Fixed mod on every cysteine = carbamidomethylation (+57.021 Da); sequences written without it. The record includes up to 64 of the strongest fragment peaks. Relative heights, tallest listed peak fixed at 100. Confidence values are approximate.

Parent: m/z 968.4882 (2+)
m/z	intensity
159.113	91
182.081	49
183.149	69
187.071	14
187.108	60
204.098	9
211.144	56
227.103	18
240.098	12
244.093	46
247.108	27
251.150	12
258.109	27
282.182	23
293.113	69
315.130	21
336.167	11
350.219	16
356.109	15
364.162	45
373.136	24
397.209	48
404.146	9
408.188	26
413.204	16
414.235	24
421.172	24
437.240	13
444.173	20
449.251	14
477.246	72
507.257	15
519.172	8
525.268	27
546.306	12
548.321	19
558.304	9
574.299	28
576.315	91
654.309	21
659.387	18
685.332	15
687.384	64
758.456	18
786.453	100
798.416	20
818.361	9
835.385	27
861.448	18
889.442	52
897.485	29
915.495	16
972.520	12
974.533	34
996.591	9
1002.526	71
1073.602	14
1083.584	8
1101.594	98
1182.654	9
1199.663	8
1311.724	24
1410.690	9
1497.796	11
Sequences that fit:
#1 SVEPLPEHLVPIADQEY: 99%
Modifications: none
Chemical formula: C88H134N20O29
Precursor error: -0.4 ppm
Matched intensity: 63%
Organism: Caenorhabditis elegans
Order not shown by the fragments: S1-V2, E3-P4, P6-H8, P11-I12, A13-D14, Q15-E16
Matched peaks:
a2	159.113
y1	182.081
b2	187.108
int(PIA)	282.182
y2-H2O	293.113
int(ADQ)	315.130
int(HLV)	350.219
int(PEH)	364.162
int(DQE)	373.136
int(PIAD)	397.209
b4	413.204
y3-H2O	421.172
int(EPLP)	437.240
int(ADQE)	444.173
int(LPEH)	477.246
int(PIADQ)	525.268
int(PLPEH)	574.299
int(PEHLV)	576.315
int(PIADQE)	654.309
int(PLPEHL)	687.384
y7-NH3	818.361
y7	835.385
a8	861.448
b8	889.442
a9	974.533
b9	1002.526
a10	1073.602
b10-H2O	1083.584
b10	1101.594
b12	1311.724
y12	1410.690
b14	1497.796

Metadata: Material from Caenorhabditis elegans was analysed. Recorded for this sample: strain: syp-4::ha(ie29); gfp::cosa-1(meIs8); genotype: HA-tagged SYP-4, GFP-tagged COSA-1; material: meiotic nuclei from germline; time: young adult (48 hours after L1); medium: peptone-enriched nematode growth medium with E. coli OP50; treatment: bait: anti-HA antibody (SYP-4::HA); extract: anti-HA immunoprecipitation, in-gel digestion. Digestion enzyme: chymotrypsin.